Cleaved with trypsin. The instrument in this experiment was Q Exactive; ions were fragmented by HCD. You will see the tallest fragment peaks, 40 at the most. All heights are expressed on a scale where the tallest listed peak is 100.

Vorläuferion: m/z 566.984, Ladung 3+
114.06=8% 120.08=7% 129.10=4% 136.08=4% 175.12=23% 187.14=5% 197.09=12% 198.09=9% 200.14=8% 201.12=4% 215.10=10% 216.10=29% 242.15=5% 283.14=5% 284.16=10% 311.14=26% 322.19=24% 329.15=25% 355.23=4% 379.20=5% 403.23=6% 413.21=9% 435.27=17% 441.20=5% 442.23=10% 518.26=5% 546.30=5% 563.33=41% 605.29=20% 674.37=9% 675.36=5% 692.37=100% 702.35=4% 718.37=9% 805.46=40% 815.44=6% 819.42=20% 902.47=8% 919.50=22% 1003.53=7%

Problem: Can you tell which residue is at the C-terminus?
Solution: Arginine, R.

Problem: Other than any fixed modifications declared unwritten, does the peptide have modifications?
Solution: No, there is none to report.

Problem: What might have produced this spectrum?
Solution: QLILQNGLTLSDLDR
Confidence in the match: 0.99

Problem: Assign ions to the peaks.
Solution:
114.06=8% [none] 120.08=7% [none] 129.10=4% [none] 136.08=4% [none] 175.12=23% [y1] 187.14=5% [none] 197.09=12% [none] 198.09=9% [none] 200.14=8% [none] 201.12=4% [none] 215.10=10% [none] 216.10=29% [none] 242.15=5% [b2] 283.14=5% [none] 284.16=10% [none] 311.14=26% [none] 322.19=24% [none] 329.15=25% [none] 355.23=4% [b3] 379.20=5% [none] 403.23=6% [y3] 413.21=9% [none] 435.27=17% [none] 441.20=5% [none] 442.23=10% [none] 518.26=5% [y4] 546.30=5% [none] 563.33=41% [none] 605.29=20% [y5] 674.37=9% [none] 675.36=5% [none] 692.37=100% [none] 702.35=4% [none] 718.37=9% [y6] 805.46=40% [none] 815.44=6% [none] 819.42=20% [y7] 902.47=8% [none] 919.50=22% [none] 1003.53=7% [none]

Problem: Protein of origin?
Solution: Ribose-5-phosphate isomerase (RPIA, A0A8V0YXX3, Gallus gallus), residues 242 to 256 (other genes whose proteins hold it: 1).

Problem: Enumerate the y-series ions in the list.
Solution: y1, y3, y4, y5, y6 and y7.

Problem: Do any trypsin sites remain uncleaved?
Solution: Zero missed sites.